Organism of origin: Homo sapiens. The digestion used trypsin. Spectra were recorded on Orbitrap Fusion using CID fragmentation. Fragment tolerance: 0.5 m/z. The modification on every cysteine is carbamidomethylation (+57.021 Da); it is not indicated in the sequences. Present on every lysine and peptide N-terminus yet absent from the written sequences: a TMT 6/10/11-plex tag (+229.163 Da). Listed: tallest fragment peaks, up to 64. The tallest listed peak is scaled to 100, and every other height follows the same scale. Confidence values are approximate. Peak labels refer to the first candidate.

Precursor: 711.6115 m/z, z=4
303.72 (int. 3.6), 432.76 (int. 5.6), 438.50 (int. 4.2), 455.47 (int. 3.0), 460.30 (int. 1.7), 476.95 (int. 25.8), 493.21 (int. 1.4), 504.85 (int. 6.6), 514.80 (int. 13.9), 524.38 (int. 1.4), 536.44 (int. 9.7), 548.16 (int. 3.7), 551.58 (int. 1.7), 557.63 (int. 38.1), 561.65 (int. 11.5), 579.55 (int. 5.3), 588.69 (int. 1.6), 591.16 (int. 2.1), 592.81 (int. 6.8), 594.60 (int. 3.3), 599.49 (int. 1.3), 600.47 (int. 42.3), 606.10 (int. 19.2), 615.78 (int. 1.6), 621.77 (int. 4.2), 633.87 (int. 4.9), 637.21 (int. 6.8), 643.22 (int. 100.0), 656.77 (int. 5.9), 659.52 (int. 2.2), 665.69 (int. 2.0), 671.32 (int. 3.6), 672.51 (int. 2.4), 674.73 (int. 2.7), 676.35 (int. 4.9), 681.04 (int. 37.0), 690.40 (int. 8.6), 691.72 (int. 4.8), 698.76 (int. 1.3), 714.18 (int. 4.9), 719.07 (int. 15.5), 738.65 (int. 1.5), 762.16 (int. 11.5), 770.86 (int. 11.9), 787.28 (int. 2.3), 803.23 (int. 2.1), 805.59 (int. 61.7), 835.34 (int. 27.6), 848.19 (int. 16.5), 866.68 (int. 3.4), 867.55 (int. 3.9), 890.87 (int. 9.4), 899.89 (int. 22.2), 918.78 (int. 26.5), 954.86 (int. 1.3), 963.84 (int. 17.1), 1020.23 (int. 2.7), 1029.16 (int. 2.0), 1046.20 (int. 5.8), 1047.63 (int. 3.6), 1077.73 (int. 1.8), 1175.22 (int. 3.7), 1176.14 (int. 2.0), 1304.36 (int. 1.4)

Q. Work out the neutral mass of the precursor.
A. 2842.417 Da, calculated as (m/z − 1.00728) × 4.

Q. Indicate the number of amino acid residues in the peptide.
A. 20 amino acid residues.

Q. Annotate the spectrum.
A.
mz,ion
561.65,y5
690.40,y6 +E
805.59,y7 +D
918.78,y8 +L
592.81,b6++
656.77,b7++ +Q
714.18,b8++ +D
770.86,b9++ +L
835.34,b10++ +E
899.89,b11++ +E
600.47,b11+++
963.84,b12++ +Q
1020.23,b13++ +L
719.07,b14+++ +D
762.16,b15+++ +E
848.19,b17+++ +EE
579.55,y10-H2O++
890.87,b11-H2O++ or b19+++

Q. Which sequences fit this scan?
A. KM[+15.9949]QAHIQDLEEQLDEEEGAR 0.99